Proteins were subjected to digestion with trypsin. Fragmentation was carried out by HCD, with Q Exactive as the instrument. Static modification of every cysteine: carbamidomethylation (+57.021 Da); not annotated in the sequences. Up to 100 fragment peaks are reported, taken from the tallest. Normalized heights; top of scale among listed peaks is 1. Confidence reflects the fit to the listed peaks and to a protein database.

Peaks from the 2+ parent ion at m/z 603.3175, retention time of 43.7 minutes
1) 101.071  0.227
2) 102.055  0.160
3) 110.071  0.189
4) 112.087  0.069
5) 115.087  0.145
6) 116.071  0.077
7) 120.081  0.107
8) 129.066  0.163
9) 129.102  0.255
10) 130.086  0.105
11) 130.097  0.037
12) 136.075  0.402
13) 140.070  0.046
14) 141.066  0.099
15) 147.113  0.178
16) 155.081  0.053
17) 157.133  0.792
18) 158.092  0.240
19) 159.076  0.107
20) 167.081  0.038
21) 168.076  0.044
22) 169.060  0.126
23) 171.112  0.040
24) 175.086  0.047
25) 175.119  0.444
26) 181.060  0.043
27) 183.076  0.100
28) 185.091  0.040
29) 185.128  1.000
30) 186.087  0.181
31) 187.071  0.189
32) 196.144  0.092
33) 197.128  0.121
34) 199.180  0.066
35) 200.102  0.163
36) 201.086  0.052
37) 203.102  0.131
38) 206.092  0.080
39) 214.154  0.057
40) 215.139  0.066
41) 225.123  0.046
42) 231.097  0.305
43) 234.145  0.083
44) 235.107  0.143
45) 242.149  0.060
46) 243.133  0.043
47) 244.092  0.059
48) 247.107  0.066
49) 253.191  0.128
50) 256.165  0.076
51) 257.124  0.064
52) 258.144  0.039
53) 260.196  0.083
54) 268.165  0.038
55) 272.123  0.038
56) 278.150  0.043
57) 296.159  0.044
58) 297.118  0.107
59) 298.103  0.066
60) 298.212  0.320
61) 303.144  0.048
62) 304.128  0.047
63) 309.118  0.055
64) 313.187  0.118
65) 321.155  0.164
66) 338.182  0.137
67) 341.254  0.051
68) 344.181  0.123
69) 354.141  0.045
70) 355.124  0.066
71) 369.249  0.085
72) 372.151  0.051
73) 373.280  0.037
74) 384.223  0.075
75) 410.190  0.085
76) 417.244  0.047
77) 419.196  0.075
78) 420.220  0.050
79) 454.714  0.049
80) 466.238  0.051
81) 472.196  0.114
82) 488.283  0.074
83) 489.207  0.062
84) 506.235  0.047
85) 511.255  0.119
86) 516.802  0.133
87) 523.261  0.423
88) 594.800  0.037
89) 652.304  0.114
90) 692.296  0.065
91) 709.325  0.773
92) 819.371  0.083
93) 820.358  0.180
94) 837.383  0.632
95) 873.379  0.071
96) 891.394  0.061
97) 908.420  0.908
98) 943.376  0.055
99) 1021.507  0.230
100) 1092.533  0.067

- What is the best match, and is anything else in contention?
  LAIAQGEGQYR, high

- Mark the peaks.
    185.128 b2
  908.420 y8
  157.133 a2
  709.325 y6
  837.383 y7
  175.119 y1
  523.261 y4
  136.075 Imm-Y
  298.212 b3
  158.092 y1-NH3
  1021.507 y9
  101.071 Imm-Q
  187.071 GE internal
  186.087 QG internal
  820.358 y7-NH3
  321.155 y2-NH3
  200.102 AQ internal
  102.055 Imm-E
  338.182 y2
  169.060 GE-H2O internal
  511.255 y9²⁺
  313.187 IAQ internal
  652.304 y5
  159.076 GE-CO internal
  369.249 b4
  410.190 y7-H2O²⁺
  819.371 y7-H2O
  256.165 AIA internal
  384.223 AIAQ internal
  419.196 y7²⁺
  112.087 Imm-R-NH3
  1092.533 y10
  692.296 y6-NH3
  257.124 AQG internal
  891.394 y8-NH3
  244.092 GEG internal
  466.238 y3
  341.254 a4
  372.151 QGEG internal
  454.714 y8²⁺
  506.235 y4-NH3
  594.800 prec-NH3²⁺

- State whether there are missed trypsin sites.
  There are none.